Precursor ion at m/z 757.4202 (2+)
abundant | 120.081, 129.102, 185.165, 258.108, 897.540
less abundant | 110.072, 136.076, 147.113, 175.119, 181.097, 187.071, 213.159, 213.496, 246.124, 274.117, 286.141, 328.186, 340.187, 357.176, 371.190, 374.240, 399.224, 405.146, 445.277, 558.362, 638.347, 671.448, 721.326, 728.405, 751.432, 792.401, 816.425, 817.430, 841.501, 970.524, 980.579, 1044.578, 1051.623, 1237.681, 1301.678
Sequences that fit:
- LVDAAM[Oxidation]PELLANIK	0.99
Molecular formula: C67H116N16O21S
Intensity explained: 68%
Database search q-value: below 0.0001
Observed mass: 1512.826 Da
Fragment assignments: 147.113: y1; 374.240: y3; 445.277: y4; 558.362: y5; 671.448: y6; 897.540: y8; 1044.578: y9; 1301.678: y12; 213.159: b2; 328.186: b3; 399.224: b4; 129.102: y1-H2O; 980.579: y9-CH4SO; 1051.623: y10-CH4SO; 1237.681: y12-CH4SO; 185.165: a2; 187.071: internal-DA; 258.108: internal-DAA; 286.141: internal-VDA; 340.187: internal-PEL; 357.176: internal-VDAA; 405.146: internal-DAAM[Oxidation]; 638.347: internal-PELLAN

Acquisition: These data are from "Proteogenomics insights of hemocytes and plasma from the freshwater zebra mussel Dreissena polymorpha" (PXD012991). The sample material stems from Dreissena polymorpha. The protease used was trypsin. For these measurements the instrument was Q Exactive.